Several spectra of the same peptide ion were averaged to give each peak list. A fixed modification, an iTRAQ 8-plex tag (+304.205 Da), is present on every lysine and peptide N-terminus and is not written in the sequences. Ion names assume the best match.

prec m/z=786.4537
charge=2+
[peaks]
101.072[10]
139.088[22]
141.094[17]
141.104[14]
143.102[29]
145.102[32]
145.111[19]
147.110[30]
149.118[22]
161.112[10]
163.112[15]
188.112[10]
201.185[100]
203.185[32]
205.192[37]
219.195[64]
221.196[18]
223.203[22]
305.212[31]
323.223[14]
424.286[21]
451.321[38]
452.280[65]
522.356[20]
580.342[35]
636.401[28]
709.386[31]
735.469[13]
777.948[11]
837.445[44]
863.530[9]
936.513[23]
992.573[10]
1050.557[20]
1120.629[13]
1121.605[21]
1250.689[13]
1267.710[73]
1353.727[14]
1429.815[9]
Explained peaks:
- 451.321: y1 +K
- 522.356: y2 +A
- 636.401: y3 +N
- 735.469: y4 +V
- 863.530: y5 +Q
- 992.573: y6 +E
- 1120.629: y7 +Q
- 452.280: b1 +F
- 580.342: b2 +Q
- 709.386: b3 +E
- 837.445: b4 +Q
- 936.513: b5 +V
- 1050.557: b6 +N
- 424.286: a1
- 777.948: p-NH3²⁺
- 101.072: imm Q
- 305.212: intact tag
Best match: FQEQVNAK
Certainty: 0.99
Molecular formula: C56[13C]14H114N18[15N]2O20 | Monoisotopic mass: 1570.8929 Da | Intensity explained: 40% | Bond coverage: 7 of 7 | From protein: Lysine--tRNA ligase, heat inducible (lysU, P0A8N5) | Order taken from the database: none

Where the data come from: Organism of origin: Escherichia coli. Fragmentation type: HCD.